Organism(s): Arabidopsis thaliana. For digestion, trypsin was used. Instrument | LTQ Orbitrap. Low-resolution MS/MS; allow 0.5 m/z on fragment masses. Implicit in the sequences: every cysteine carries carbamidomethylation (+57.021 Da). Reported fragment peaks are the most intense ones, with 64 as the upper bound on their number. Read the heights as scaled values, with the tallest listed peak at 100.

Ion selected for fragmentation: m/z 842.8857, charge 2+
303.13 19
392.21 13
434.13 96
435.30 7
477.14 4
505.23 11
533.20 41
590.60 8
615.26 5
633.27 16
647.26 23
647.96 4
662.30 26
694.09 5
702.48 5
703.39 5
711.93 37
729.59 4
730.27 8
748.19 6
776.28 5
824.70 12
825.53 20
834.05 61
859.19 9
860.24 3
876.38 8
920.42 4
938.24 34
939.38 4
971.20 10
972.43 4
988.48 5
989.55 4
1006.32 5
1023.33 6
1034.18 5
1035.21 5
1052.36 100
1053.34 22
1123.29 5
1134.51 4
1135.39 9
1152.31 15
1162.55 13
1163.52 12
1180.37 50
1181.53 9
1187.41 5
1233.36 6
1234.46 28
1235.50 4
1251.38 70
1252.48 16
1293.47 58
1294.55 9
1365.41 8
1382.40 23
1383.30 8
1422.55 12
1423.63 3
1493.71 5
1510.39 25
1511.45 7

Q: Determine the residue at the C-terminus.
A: Arginine, R.

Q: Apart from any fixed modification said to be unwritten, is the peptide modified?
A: Yes, record oxidation on M8.

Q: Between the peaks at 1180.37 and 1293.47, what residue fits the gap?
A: Gap: 113.10 | Match: leucine or isoleucine (L/I) | Residue mass: 113.08

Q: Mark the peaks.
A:
1052.36: y8
434.13: y3
1251.38: b10
834.05: precursor-18(2+)
1293.47: y10
1180.37: y9
533.20: y4
711.93: y11(2+)
938.24: y7
1234.46: b10-17
662.30: y5
1510.39: b12
647.26: y10(2+)
1382.40: b11
1053.34: y8 M+1
303.13: y2
1252.48: b10 M+1
633.27: b5
1152.31: b9
392.21: b3
1162.55: y9-18
1422.55: y11
505.23: b4
1181.53: y9 M+1
1294.55: y10 M+1
859.19: b7-17
1135.39: b9-17
730.27: b6-17
590.60: y9(2+)
1383.30: b11 M+1
1365.41: b11-17
876.38: b7
1511.45: b12 M+1
435.30: y3 M+1
1023.33: b8
1233.36: b10-18
1006.32: b8-17
1035.21: y8-17
615.26: b5-18
1493.71: b12-17
920.42: y7-18
477.14: a4
939.38: y7 M+1
1134.51: b9-18
1235.50: b10-17 M+1
860.24: b7-17 M+1
1423.63: y11 M+1

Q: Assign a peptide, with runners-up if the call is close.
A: YVELQNEM(ox)EVMQR, 0.99

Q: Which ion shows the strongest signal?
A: m/z 1052.36 corresponds to y8, i.e. the last 8 residues (NEMEVMQR), charge 1+.

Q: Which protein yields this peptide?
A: Root phototropism protein 3 (RPT3, Q9FMF5), residues 671 to 683 (other genes whose proteins hold it: 2).

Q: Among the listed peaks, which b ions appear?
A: b3, b4, b5, b7, b8, b9, b10, b11 and b12.